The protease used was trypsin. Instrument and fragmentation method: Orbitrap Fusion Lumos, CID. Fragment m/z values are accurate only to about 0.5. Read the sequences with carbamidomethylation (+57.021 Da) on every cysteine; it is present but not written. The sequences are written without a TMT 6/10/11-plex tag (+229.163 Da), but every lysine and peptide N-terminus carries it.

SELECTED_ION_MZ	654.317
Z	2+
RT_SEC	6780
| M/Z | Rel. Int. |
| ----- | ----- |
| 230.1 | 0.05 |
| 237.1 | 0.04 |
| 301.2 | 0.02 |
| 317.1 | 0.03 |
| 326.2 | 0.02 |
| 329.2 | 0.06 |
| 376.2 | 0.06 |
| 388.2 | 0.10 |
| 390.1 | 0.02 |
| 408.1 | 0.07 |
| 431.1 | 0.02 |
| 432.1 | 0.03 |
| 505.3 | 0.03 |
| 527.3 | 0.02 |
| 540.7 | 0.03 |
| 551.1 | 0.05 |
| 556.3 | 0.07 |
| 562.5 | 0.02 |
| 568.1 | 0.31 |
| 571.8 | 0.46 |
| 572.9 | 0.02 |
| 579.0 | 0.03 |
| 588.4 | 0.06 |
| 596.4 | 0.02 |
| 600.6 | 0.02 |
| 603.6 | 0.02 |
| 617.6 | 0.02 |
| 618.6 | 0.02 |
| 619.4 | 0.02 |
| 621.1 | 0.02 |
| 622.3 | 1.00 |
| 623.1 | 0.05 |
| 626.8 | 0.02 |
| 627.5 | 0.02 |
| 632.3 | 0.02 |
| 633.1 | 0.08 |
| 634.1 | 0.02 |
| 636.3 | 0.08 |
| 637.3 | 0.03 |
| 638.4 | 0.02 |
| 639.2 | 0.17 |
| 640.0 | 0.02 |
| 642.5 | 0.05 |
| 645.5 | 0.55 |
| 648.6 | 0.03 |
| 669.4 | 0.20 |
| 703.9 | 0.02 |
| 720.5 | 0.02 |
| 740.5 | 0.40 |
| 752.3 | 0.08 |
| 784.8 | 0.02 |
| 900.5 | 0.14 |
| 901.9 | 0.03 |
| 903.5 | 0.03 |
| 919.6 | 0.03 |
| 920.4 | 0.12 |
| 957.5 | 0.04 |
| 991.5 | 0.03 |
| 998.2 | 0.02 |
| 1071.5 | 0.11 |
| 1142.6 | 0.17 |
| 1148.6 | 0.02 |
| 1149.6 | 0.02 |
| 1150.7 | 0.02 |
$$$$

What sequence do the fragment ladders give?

The neutral mass of the precursor (m/z 654.317, 2+) is 1306.619 Da.

The y-ion series, read from the C-terminus, with a start of 19.018 (water plus a proton):
y2 237.1: +218.1 = a mass that would fit A + F, or A + M(+15.99), or M + S
y4 408.1: +171.0 = a mass that would fit G + N
y5 568.1: +160.0 = C(+57.02)
y6 639.2: +71.1 = A
y7 752.3: +113.1 = L/I
y9 920.4: +168.1 = a mass that would fit A + P
y10 991.5: +71.1 = A
Interval from the last y ion to the full peptide (MH+): 316.1 = S with the terminal +229.16

The b ions, taken from the N-terminus, build up from a proton (1.007):
b1 317.1: +316.1 = S with the terminal +229.16
b2 388.2: +71.1 = A
b4 556.3: +168.1 = a mass that would fit A + P
b5 669.4: +113.1 = L/I
b6 740.5: +71.1 = A
b7 900.5: +160.0 = C(+57.02)
b8 957.5: +57.0 = G
b9 1071.5: +114.0 = N
b10 1142.6: +71.1 = A
Final b -> MH+ less water: 147.0 = a gap consistent with F, or M(+15.99)

That gives SA[168.1 Da]LACGNA[147.0 Da]; these steps do not settle the rest. Any L could be I.

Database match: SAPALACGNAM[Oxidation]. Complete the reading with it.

168.1: PA, 168.090 by calculation
147.0: M[Oxidation], 147.035 by calculation
Whole peptide: calculated 1306.621 Da, measured 1306.619.

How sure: 99%
Ions assigned:
mz,ion
237.1,y2
408.1,y4
568.1,y5
639.2,y6
752.3,y7
920.4,y9
991.5,y10
317.1,b1
388.2,b2
556.3,b4
669.4,b5
740.5,b6
900.5,b7
957.5,b8
1071.5,b9
1142.6,b10
390.1,y4-H2O
551.1,y5-NH3
645.5,parent-H2O(2+)
640.0,y6 M+1